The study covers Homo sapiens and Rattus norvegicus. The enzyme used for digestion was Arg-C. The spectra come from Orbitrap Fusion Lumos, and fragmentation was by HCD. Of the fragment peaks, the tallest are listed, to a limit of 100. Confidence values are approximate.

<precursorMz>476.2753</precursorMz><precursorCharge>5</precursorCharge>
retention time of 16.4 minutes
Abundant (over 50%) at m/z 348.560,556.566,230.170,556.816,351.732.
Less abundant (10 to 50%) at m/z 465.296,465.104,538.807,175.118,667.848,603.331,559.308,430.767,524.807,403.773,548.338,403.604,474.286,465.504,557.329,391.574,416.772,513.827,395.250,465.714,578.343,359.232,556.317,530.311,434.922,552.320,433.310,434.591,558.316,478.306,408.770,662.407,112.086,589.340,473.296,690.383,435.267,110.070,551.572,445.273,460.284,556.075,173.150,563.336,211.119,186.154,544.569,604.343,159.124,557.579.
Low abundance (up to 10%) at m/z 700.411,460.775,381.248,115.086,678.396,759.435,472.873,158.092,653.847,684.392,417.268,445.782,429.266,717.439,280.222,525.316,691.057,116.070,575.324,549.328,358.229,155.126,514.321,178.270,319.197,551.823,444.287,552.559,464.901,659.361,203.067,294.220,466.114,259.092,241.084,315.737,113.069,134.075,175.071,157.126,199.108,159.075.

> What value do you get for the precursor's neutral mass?
With 1.00728 as the proton mass, (m/z − 1.00728) × 5 = 2376.340 Da.

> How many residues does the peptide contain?
Number of residues: 16.

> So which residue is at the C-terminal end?
Arginine, i.e. R.

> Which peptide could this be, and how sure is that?
[+229.1629]-K[+229.1629]DSASEEEARVGAGK[+229.1629]R - secure

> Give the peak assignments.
{"y8^3": 348.560, "tag ion": 230.170, "b2^2": 351.732, "b6^2": 538.807, "y1": 175.118, "b8^2": 667.848, "b7^2": 603.331, "y14^3": 559.308, "b4^2": 430.767, "b5^2": 474.286, "y9^3": 391.574, "y8-NH3^2": 513.827, "b3^2": 395.250, "y9-NH3^2": 578.343, "y5^2": 359.232, "y10^3 isotope": 434.922, "y10^3": 434.591, "y7-NH3^2": 478.306, "y6^2": 408.770, "immonium R-NH3": 112.086, "y12^2": 759.435, "prec-NH3^5": 472.873, "y1-NH3": 158.092, "b1^2": 294.220}

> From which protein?
Cell growth-regulating nucleolar protein (LYAR, Q9NX58, Homo sapiens), residues 256 to 271.

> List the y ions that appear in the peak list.
y1, y5, y6, y8, y9, y10, y12 and y14.

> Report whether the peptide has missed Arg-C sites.
The chain stayed uncut after R10, which makes 1.

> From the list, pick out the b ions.
b1, b2, b3, b4, b5, b6, b7 and b8.